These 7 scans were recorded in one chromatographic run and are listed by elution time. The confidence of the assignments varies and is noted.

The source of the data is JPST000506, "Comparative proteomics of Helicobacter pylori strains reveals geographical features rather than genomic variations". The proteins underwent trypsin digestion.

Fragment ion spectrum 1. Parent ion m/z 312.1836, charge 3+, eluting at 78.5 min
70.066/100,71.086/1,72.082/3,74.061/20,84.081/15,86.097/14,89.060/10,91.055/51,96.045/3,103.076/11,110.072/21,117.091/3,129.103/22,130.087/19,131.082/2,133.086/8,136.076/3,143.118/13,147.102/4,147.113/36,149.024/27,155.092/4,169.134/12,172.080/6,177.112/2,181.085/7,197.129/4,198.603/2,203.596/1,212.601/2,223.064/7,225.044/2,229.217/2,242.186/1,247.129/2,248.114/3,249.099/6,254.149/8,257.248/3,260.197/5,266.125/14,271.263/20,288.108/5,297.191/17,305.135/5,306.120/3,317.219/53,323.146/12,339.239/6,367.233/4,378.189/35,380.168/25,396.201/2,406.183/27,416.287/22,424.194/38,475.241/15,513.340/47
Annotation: none made
Sequence: not identified
Measured neutral mass: 933.529 Da
Seems to contain ions of: HQGTPVGLK (3+), giving y1 147.113, y2 260.197, b2 266.125, y3 317.219, b3 323.146, y4 416.287, b4 424.194, y5 513.340

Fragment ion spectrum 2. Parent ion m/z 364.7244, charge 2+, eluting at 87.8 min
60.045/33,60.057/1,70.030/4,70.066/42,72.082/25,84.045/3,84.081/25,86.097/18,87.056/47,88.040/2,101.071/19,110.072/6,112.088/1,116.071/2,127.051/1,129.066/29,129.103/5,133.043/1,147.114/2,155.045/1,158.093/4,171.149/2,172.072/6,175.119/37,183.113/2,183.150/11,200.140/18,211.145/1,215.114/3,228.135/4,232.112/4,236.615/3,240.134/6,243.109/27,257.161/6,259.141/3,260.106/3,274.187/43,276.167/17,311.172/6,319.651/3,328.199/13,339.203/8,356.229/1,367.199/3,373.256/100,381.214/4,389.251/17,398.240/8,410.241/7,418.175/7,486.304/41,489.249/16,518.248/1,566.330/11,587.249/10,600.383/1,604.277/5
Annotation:
y1 +R	175.119
y2 +V	274.187
y3 +V	373.256
y5 +NI	600.383
b2 +AG	129.066
b3 +N	243.109
y1-NH3	158.093
y2-NH3	257.161
y3-NH3	356.229
a2	101.071
a3	215.114
internal GN	172.072
internal NI-CO	200.140
internal NI	228.135
Imm-V	72.082
Imm-L/I	86.097
Imm-N	87.056
Imm-R-NH3	112.088
Sequence: AGNIVVR
Est. probability: 95%
Theoretical neutral mass: 727.4341 Da; Species: Helicobacter pylori; Measured neutral mass: 727.434 Da; Order taken from the database: A1-G2

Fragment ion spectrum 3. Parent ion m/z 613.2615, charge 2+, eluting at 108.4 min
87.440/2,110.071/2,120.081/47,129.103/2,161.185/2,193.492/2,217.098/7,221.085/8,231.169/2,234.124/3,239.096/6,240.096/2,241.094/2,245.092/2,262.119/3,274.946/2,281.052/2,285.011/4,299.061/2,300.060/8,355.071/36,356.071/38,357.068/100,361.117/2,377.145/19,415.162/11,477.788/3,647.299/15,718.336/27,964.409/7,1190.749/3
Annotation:
y6	647.299
y7 +A	718.336
y9 +DM	964.409
b2 +FN	262.119
b3 +D	377.145
y1-H2O	129.103
b2-NH3	245.092
a2	234.124
internal NDM	361.117
Imm-F	120.081
Sequence: FNDMAGNEEAK
Est. probability: 90%
Theoretical neutral mass: 1224.5081 Da; Species: Helicobacter pylori; Measured neutral mass: 1224.508 Da; Order taken from the database: F1-N2, G6-K11

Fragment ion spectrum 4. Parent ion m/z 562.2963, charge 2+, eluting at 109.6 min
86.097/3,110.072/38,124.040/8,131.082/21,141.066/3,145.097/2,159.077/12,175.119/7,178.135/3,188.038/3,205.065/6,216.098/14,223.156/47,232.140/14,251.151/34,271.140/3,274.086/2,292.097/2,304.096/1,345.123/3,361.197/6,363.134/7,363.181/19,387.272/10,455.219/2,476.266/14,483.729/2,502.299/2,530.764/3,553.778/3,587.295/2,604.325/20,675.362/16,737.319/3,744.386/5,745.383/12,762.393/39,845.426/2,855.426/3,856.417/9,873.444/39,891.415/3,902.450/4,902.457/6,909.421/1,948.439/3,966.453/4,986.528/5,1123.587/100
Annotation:
y1 +R	175.119
y3 +VL	387.272
y4 +D	502.299
y6 +NE	745.383
y7 +Q	873.444
y8 +I	986.528
b2 +HI	251.151
b6	737.319
y7-H2O	855.426
y7-NH3	856.417
b3-H2O	361.197
a2	223.156
parent-NH3²⁺	553.778
parent	1123.587
Imm-L/I	86.097
Imm-H	110.072
Sequence: HIQNEDVLR
Est. probability: 99%
Theoretical neutral mass: 1122.5782 Da; Species: Helicobacter pylori; Measured neutral mass: 1122.578 Da; Order taken from the database: N4-E5, V7-L8
Probably mixed in: SAGM[+15.9949]SAQIMGR (2+), giving b2 159.077, b3 216.098, y2 232.140, b4 363.134, y3 363.181, y4 476.266, y5 604.325, y6 675.362, y7 762.393, y9 966.453

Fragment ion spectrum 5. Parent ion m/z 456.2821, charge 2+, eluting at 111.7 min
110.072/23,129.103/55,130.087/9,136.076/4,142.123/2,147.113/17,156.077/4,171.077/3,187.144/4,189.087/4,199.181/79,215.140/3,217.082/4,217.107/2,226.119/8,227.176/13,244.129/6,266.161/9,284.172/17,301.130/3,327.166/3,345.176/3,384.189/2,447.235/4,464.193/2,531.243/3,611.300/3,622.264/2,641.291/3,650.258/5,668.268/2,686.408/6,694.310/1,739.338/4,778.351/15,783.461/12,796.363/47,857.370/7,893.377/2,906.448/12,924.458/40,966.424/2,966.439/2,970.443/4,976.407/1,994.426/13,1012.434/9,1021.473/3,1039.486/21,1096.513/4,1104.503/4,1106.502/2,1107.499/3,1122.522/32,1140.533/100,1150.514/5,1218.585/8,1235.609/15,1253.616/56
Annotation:
y1 +K	147.113
y6	686.408
y7 +P	783.461
y1-H2O	129.103
y1-NH3	130.087
Sequence: KPPLESLK
Est. probability: 90%
Theoretical neutral mass: 910.5488 Da; Species: Helicobacter pylori; Measured neutral mass: 910.550 Da; Order taken from the database: P3-L7

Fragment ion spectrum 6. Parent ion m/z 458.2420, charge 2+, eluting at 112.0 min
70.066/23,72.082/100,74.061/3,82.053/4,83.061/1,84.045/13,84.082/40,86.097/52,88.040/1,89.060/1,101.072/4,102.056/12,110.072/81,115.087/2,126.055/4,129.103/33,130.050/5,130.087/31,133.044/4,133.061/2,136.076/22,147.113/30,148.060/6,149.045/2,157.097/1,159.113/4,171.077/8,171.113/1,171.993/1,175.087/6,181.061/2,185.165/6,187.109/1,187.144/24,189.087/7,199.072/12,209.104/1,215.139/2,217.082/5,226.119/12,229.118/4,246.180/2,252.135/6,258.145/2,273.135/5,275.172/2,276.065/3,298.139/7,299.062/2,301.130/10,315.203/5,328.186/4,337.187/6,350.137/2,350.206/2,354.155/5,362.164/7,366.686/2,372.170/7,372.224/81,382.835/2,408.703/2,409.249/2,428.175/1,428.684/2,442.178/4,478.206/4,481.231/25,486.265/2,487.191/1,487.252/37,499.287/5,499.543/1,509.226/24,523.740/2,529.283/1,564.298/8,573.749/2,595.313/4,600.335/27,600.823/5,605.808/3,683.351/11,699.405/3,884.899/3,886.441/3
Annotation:
y1 +K	147.113
y2 +Q	275.172
y3 +P	372.224
y4 +D	487.252
y5 +L	600.335
y6 +V	699.405
y6²⁺	350.206
b2 +ES	217.082
y1-H2O	129.103
y1-NH3	130.087
y2-NH3	258.145
b2-H2O	199.072
b3-H2O	298.139
a1	102.056
a2	189.087
internal SV-CO	159.113
internal SV	187.109
internal PQ	226.119
internal LD	229.118
internal VLD	328.186
Imm-P	70.066
Imm-V	72.082
Imm-E-H2O	84.045
Imm-K-NH3	84.082
Imm-L/I	86.097
Imm-D	88.040
Imm-Q	101.072
Sequence: ESVLDPQK
Est. probability: 99%
Theoretical neutral mass: 914.4709 Da; Measured neutral mass: 914.469 Da; Order taken from the database: E1-S2

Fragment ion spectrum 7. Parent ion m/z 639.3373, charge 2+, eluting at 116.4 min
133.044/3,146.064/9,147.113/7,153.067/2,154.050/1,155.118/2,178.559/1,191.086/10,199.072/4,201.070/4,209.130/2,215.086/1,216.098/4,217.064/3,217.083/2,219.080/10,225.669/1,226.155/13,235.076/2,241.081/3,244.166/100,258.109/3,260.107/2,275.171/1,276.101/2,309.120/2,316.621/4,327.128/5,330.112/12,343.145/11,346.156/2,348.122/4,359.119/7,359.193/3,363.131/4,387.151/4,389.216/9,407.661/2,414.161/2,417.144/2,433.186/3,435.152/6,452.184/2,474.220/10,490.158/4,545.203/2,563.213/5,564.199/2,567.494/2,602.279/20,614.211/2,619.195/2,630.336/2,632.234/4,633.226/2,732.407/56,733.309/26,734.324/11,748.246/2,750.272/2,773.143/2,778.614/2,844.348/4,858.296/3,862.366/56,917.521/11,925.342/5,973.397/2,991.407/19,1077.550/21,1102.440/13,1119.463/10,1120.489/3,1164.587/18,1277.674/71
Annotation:
y1 +K	147.113
y3 +GA	275.171
y4 +N	389.216
y7 +PFV	732.407
y9 +GK	917.521
y10 +C[+57.0215]	1077.550
y11 +S	1164.587
b3-H2O	343.145
parent-H2O²⁺	630.336
parent	1277.674
internal C[+57.0215]GK	346.156
internal SC[+57.0215]GK	433.186
Imm-C(cam)	133.044
Sequence: LSC[+57.0215]GKPFVNGAK
Est. probability: 99%
Theoretical neutral mass: 1276.6598 Da; Species: Helicobacter pylori; Measured neutral mass: 1276.660 Da; Order taken from the database: G4-K5, P6-V8, G10-A11
Probably mixed in: MSESQSM[+15.9949]QEEMQDDPK (3+), giving b2 219.080, y2 244.166, b3 348.122, y3 359.193, y4 474.220, b5 563.213, y5 602.279, y7 862.366, b8 925.342, y8 991.407, y9 1119.463